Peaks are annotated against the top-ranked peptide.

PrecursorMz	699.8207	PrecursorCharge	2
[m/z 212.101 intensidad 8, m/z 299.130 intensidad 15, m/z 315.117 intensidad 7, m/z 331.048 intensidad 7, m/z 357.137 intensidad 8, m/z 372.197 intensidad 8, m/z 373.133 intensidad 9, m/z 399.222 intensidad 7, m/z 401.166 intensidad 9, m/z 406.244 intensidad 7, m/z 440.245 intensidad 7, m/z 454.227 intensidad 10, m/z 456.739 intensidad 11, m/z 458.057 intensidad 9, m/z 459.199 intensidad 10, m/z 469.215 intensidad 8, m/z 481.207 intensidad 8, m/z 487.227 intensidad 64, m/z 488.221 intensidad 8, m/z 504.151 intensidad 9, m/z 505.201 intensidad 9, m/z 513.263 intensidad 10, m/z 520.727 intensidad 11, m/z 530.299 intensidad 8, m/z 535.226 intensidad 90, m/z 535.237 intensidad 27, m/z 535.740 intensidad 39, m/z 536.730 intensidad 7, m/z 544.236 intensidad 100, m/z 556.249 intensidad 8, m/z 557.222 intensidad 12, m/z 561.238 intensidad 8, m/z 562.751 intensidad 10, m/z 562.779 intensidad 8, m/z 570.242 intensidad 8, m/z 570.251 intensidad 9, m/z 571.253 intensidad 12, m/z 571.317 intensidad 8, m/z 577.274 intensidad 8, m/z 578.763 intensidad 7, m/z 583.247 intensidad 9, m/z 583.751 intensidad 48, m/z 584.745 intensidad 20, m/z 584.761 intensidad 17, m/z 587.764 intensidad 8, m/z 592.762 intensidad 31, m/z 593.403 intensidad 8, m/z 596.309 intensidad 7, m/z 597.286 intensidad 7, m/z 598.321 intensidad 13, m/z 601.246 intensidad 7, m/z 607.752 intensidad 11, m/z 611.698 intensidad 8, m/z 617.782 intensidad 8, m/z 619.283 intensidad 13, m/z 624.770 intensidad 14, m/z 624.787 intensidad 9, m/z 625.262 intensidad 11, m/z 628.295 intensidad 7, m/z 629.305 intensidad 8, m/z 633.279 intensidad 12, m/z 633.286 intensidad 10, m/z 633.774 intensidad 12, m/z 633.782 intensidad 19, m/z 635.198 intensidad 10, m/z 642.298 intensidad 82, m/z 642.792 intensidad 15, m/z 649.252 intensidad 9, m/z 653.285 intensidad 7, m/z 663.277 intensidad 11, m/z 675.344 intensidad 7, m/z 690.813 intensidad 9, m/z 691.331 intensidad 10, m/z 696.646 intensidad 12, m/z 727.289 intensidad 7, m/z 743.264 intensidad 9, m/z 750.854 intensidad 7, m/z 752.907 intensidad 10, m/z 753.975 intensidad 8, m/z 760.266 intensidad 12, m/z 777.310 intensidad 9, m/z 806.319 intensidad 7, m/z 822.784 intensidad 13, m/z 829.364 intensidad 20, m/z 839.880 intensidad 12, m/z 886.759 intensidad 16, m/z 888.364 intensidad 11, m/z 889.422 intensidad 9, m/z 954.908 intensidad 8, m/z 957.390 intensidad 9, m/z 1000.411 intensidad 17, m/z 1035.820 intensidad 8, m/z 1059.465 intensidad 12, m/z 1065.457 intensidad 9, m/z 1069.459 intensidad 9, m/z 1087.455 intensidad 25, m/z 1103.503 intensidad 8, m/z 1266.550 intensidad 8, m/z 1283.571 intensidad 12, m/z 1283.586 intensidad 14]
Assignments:
mz,ion
399.222,y4
513.263,y5
372.197,b4
487.227,b5
829.364,b8
1000.411,b10
1087.455,b11
544.236,b11^2+
592.762,b12^2+
1283.586,b13
642.298,b13^2+
469.215,b5-H2O
1069.459,b11-H2O
535.226,b11-H2O^2+
583.751,b12-H2O^2+
1266.550,b13-NH3
633.286,b13-H2O^2+
633.782,b13-NH3^2+
1059.465,a11
690.813,precursor-H2O^2+
Peptide call: ARSGDPNMGNSPVP
ID confidence: strong, 90%
Other contenders: none found
Molecular formula: C56H91N19O21S
Precursor error: -6.4 ppm
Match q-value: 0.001
Taxon: Mus musculus

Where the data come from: Species: Mus musculus. Endogenous peptide extraction from mouse plasma (6 µL equivalent) and organs (400 µg equivalent); timsTOF HT LC-MS with DDA and DIA acquisition; some liver DDA runs compare precursor charge ranges 1-5 and 2-5. Sample conditions: material: pancreas; extract: endogenous peptide extract. Protease digestion: not performed. Spectrometer: timsTOF HT.